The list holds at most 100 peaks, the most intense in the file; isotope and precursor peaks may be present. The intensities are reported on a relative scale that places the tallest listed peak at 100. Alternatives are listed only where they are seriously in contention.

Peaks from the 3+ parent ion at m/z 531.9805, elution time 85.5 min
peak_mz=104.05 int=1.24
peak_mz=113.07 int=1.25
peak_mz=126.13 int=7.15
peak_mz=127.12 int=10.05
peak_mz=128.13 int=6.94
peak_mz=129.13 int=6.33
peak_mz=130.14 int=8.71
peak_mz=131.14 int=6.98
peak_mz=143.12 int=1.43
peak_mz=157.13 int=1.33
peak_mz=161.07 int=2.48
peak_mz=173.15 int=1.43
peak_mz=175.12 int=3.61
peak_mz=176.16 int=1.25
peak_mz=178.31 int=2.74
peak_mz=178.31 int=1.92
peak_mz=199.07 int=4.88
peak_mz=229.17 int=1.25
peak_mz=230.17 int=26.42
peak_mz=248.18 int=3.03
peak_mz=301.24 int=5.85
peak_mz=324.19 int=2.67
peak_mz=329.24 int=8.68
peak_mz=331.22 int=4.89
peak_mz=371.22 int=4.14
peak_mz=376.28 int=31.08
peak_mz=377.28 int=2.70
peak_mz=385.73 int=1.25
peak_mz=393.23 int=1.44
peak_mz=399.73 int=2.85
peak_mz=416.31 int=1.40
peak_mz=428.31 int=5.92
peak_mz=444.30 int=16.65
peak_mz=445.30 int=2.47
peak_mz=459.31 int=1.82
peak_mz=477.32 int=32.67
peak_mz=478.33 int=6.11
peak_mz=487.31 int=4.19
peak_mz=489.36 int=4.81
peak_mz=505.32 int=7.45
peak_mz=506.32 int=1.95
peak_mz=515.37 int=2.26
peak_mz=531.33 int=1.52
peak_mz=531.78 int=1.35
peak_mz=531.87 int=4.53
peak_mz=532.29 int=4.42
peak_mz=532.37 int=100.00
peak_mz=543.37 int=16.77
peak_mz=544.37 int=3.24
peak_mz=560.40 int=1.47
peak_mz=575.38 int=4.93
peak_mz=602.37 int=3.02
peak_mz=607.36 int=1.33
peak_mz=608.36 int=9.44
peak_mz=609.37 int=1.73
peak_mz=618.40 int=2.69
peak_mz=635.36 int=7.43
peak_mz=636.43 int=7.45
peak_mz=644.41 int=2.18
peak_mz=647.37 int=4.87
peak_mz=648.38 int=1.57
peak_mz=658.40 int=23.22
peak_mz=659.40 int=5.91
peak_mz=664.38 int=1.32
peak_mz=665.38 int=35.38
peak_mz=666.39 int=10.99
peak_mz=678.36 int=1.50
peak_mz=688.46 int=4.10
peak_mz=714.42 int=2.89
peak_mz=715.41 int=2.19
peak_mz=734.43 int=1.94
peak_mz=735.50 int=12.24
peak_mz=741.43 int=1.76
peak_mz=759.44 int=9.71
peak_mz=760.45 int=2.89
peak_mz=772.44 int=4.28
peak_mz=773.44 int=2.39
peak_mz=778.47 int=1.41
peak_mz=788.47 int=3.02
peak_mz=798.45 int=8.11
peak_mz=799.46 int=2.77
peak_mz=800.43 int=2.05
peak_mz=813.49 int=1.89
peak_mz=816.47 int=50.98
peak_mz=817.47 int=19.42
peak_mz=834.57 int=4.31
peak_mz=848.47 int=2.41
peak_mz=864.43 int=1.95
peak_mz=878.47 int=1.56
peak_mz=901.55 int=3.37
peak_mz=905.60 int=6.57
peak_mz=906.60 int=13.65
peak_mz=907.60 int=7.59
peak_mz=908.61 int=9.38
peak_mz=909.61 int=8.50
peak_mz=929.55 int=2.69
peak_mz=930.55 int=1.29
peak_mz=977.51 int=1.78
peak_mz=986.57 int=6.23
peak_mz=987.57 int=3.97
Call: (+229.16)-TIVDTGIGMTK(+229.16)
Certainty: 0.50
Other contenders: (+229.16)-TLVDTGIGMTK(+229.16) [0.50]
Measured neutral mass: 1592.920 Da
Interpreted peaks, taking the likeliest candidate: imm. M at 104.05, reporter ion at 126.13, reporter ion at 127.12, reporter ion at 128.13, reporter ion at 129.13, reporter ion at 130.14, reporter ion at 131.14, intact tag at 230.17, y4-H2O^2+ at 324.19, b1 at 331.22, y1 at 376.28, y1 13C at 377.28, a2 at 416.31, b2 at 444.30, b2 13C at 445.30, y2-H2O at 459.31, y2 at 477.32, y2 13C at 478.33, a3 at 515.37, b3 at 543.37, b3 13C at 544.37, y3 at 608.36, y3 13C at 609.37, y4-H2O at 647.37, y4-H2O 13C at 648.38, b4 at 658.40, b4 13C at 659.40, y4 at 665.38, y4 13C at 666.39, b5-H2O at 741.43, b5 at 759.44, b5 13C at 760.45, y5 at 778.47, a6 at 788.47, b6-H2O at 798.45, b6-H2O 13C at 799.46, b6 at 816.47, b6 13C at 817.47, a7 at 901.55, b7 at 929.55, b7 13C at 930.55, b8 at 986.57, b8 13C at 987.57

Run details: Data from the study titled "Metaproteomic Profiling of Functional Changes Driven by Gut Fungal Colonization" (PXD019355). The sample was obtained from Mus musculus. enzyme=trypsin. Acquisition details: instrument Orbitrap Fusion Lumos, fragmentation HCD.